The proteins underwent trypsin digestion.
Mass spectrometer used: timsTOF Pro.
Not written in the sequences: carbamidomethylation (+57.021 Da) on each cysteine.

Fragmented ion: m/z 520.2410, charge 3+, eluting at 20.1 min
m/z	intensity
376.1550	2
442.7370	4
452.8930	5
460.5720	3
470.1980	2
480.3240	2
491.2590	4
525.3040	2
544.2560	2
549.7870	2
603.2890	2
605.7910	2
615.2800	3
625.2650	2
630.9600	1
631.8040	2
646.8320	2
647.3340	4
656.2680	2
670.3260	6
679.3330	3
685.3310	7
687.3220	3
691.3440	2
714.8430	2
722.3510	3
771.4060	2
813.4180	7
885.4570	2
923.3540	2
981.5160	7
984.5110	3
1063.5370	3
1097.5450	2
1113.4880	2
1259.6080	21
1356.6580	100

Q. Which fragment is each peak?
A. 685.3310 = y(5), 813.4180 = y(6) +K, 442.7370 = y(7)++ +A, 981.5160 = y(8) +P, 491.2590 = y(8)++, 1259.6080 = y(10) +YD, 1356.6580 = y(11) +P, 452.8930 = y(11)+++, 722.3510 = y(12)++ +S, 670.3260 = y(11)-NH3++, 376.1550 = int(PYD)

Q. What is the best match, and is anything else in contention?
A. DSPYDPAKDYIM[Oxidation]K (near certain)